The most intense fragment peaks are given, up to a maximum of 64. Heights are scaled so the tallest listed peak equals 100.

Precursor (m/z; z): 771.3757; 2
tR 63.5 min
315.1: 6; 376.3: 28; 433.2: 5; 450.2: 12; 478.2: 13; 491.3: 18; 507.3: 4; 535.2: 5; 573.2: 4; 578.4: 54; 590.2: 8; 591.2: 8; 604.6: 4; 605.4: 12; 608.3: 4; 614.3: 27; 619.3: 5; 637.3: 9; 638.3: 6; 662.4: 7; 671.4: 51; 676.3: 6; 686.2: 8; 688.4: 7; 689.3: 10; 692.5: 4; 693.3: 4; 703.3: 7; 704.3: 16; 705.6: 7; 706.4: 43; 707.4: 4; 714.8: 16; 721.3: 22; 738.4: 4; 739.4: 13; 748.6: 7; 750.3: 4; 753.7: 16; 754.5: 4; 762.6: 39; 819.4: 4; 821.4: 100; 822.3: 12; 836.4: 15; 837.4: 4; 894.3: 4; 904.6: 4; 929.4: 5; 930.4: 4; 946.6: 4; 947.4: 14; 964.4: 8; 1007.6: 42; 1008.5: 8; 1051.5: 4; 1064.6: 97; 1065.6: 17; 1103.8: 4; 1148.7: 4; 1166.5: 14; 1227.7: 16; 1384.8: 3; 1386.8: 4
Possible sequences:
1. ISNYGWDQSDK[TMT6plex] | 99%
Chemical formula: C65[13C]4H101N16[15N]O23; Calculated monoisotopic mass: 1540.7361 Da; Precursor mass error: +0.5 ppm; Intensity explained: 80%; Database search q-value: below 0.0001; Protein: Calcyclin-binding protein (CACYBP, Q9HB71); Residues: 75-85; Neutral mass: 1540.737 Da; Order not fixed by the main ion series: none
Annotated peaks: b3 = 315.1; y1 = 376.3; b4 = 478.2; y2 = 491.3; a5 = 507.3; b5 = 535.2; y3 = 578.4; y8-18(2+) = 605.4; y8(2+) = 614.3; y9(2+) = 671.4; y4-18 = 688.4; y4-17 = 689.3; a6 = 693.3; b6-18 = 703.3; b6-17 = 704.3; y4 = 706.4; y4 iso1 = 707.4; y10(2+) = 714.8; b6 = 721.3; p-18(2+) = 762.6; b7-17 = 819.4; y5 = 821.4; y5 iso1 = 822.3; b7 = 836.4; b7 iso1 = 837.4; b8-17 = 947.4; b8 = 964.4; y6 = 1007.6; y6 iso1 = 1008.5; b9 = 1051.5; y7 = 1064.6; y7 iso1 = 1065.6; b10 = 1166.5; y8 = 1227.7

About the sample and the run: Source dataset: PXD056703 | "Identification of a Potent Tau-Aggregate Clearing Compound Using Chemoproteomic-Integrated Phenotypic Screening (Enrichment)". Derived from Homo sapiens. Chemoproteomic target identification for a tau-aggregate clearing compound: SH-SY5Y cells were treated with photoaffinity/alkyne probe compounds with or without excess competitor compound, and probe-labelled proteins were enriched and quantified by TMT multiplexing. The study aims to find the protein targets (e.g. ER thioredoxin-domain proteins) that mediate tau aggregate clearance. Live SH-SY5Y cells treated with probe (5 µM) ± competitor (25 µM) 30 min; lysis, CuAAC click to biotin-azide, MeOH/CHCl3 precipitation, reduction/alkylation, streptavidin enrichment, on-bead trypsin digestion, TMT labelling, fractionation; Orbitrap Fusion Lumos. Cleaved with trypsin. How were the spectra acquired? On Orbitrap Fusion Lumos, using CID. Fragment tolerance: 0.5 m/z.